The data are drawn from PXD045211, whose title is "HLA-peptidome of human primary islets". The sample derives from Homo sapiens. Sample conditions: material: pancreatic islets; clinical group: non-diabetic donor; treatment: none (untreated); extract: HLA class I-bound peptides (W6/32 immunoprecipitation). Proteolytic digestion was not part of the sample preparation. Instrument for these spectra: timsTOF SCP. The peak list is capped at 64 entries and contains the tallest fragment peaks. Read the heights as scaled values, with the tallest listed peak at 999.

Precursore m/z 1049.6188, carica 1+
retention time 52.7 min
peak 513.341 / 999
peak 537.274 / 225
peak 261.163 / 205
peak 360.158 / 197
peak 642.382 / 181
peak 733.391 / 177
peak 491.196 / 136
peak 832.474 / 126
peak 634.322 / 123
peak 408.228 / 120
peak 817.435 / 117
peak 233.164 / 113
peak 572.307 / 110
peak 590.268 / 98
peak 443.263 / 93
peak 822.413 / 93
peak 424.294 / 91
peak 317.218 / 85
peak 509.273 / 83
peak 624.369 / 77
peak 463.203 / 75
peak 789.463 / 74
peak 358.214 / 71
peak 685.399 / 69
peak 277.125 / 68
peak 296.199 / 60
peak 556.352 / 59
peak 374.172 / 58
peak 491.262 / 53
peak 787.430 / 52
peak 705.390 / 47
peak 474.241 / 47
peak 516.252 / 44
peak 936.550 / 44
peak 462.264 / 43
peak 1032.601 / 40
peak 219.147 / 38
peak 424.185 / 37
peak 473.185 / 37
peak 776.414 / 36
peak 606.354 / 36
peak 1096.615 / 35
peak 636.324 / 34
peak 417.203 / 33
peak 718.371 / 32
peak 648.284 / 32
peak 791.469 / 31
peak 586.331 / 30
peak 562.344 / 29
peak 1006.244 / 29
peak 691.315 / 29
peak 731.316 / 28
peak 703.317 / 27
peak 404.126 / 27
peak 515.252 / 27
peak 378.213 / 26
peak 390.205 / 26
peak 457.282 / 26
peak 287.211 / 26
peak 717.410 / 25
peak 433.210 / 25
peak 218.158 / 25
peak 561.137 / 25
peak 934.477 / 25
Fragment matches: 317.218 (y3) | 513.341 (y5) | 642.382 (y6) | 789.463 (y7) | 261.163 (b2) | 408.228 (b3) | 537.274 (b4) | 634.322 (b5) | 733.391 (b6) | 832.474 (b7) | 624.369 (y6-18) | 233.164 (a2) | 509.273 (a4) | 705.390 (a6) | 1032.601 (precursor-17) | 296.199 (int PVV) | 374.172 (int FEP) | 390.205 (int LFE) | 424.294 (int PVVK)
Leading candidate: FLFEPVVKA
P(correct): 0.99
Mods: none; Molecular formula: C53H80N10O12; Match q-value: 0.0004; Stretches of unproven order: F1-L2, K8-A9